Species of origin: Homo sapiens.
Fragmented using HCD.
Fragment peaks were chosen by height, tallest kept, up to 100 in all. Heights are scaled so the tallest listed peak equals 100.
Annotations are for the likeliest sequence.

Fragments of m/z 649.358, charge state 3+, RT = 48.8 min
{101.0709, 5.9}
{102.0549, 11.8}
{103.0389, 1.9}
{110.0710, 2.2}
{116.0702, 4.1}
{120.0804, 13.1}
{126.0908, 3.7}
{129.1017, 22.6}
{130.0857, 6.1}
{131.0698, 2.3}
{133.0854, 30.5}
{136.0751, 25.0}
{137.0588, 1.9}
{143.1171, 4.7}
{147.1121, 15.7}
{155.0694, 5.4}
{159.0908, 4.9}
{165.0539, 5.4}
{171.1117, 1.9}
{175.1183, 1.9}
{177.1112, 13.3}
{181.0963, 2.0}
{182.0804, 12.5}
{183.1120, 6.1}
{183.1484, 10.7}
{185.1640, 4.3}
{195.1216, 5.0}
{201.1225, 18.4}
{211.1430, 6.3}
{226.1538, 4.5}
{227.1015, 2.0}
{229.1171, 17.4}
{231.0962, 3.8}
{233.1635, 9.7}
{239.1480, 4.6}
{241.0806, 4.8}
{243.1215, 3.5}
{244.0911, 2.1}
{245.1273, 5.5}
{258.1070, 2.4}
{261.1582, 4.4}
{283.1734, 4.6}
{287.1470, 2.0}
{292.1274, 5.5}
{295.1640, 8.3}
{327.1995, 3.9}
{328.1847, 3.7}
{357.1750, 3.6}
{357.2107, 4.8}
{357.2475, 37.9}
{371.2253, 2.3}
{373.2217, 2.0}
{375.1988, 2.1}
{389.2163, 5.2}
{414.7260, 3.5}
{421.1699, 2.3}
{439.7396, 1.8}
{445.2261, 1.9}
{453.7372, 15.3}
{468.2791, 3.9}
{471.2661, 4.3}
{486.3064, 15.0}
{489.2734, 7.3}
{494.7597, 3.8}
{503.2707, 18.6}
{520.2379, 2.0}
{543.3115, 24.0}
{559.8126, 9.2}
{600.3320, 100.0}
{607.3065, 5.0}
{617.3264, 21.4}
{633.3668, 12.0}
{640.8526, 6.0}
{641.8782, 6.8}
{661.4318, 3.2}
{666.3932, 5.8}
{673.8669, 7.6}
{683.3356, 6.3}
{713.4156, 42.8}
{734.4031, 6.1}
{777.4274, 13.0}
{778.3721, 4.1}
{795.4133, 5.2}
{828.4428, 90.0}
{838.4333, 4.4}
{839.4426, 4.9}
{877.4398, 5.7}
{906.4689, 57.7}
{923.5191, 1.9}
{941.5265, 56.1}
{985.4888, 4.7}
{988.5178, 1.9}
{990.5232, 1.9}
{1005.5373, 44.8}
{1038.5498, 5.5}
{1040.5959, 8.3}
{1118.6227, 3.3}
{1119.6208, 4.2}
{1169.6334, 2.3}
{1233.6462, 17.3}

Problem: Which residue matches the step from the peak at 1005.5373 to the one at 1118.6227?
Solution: The separation is 113.0854, consistent with leucine or isoleucine (L/I) at residue mass 113.0841.

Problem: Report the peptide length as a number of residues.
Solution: Length: 17 residues.

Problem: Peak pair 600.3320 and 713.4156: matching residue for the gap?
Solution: Subtraction gives 113.0836, which matches the residue mass of leucine or isoleucine (L/I) (113.0841).

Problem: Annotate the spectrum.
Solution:
y1: 147.1121
y3: 357.2475
y5: 543.3115
y6: 600.3320
y7: 713.4156
y7(2+): 357.2107
y8: 828.4428
y8(2+): 414.7260
y9: 941.5265
y9(2+): 471.2661
y10: 1040.5959
y11: 1169.6334
b2: 226.1538
b3: 373.2217
b4: 486.3064
b6: 777.4274
b6(2+): 389.2163
b7: 906.4689
b7(2+): 453.7372
b8: 1005.5373
b8(2+): 503.2707
b9: 1118.6227
b9(2+): 559.8126
b10: 1233.6462
b10(2+): 617.3264
b11(2+): 673.8669
b14(2+): 795.4133
y1-18: 129.1017
y1-17: 130.0857
y4-18: 468.2791
y9-18: 923.5191
b7-17(2+): 445.2261
b8-17: 988.5178
b8-17(2+): 494.7597
internal LG-28: 143.1171
internal LG: 171.1117
internal PI-28: 183.1484
internal EV-28: 201.1225
internal PI: 211.1430
internal EP: 227.1015
internal EV: 229.1171
internal FI-28: 233.1635
internal GGE: 244.0911
internal PF: 245.1273
internal QE: 258.1070
internal FI: 261.1582
internal YQ: 292.1274
internal VID: 328.1847
internal QEV: 357.1750
internal YQE: 421.1699
internal YQEV: 520.2379
internal PFIYQE: 778.3721
imm(Q): 101.0709
imm(E): 102.0549
imm(F): 120.0804
imm(Y): 136.0751
b9 13C: 1119.6208

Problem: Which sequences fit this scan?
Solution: KPFIYQEVIDLGGEPIK
Match confidence: 0.99

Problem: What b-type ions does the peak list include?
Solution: b2, b3, b4, b6, b7, b8, b9, b10, b11 and b14.

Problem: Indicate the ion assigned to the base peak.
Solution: The ion at m/z 600.3320 is y6, corresponding to the last 6 residues (GGEPIK), charge 1+.